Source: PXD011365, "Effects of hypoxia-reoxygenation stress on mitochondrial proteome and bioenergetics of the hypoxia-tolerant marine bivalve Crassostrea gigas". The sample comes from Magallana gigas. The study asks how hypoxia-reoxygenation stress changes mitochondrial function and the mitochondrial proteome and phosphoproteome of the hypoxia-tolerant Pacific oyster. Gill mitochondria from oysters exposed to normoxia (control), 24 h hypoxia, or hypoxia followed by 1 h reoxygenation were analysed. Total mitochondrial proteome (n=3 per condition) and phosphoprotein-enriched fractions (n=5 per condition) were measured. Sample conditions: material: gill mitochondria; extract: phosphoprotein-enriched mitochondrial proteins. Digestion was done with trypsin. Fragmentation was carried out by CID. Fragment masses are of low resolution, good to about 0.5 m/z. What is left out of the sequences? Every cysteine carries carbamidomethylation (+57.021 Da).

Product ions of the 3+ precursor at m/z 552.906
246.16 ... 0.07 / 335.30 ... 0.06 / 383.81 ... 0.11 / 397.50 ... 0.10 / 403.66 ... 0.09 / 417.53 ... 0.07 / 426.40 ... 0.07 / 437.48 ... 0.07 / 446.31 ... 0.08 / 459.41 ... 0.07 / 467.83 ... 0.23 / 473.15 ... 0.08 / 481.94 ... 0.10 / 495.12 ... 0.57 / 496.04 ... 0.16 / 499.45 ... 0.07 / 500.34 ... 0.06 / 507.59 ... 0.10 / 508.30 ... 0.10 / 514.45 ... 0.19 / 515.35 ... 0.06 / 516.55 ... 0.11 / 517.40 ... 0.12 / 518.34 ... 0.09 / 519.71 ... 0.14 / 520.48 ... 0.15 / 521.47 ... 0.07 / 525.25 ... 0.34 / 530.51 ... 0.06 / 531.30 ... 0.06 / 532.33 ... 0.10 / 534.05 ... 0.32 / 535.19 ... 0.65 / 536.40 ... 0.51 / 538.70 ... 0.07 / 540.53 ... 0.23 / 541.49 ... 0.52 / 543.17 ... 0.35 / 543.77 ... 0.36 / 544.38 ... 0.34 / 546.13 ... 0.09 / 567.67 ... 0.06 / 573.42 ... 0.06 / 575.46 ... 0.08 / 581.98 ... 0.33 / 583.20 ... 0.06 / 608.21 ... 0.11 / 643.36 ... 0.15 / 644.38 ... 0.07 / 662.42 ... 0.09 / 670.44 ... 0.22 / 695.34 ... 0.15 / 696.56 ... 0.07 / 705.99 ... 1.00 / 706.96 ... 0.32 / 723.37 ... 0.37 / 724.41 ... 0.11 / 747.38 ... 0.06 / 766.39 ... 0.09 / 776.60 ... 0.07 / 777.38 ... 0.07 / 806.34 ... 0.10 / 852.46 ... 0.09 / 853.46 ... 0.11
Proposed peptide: KQEEQYQDICCR
Confidence in the match: 99%
Modified residues: only the fixed ones | Chemical formula: C66H105N21O25S2 | Calculated monoisotopic mass: 1655.7032 Da | Intensity explained: 25% | Backbone bonds with an ion: 6 of 11 | Order not fixed by the main ion series: K1-Q5, C11-R12
Marked peaks: y2 335.30, b6^2 403.66, y6^2 426.40, b7^2 467.83, y3 495.12, y3+i 496.04, b8^2 525.25, b9^2 581.98, y4 608.21, b5 643.36, b5+i 644.38, y5 723.37, y5+i 724.41, b6 806.34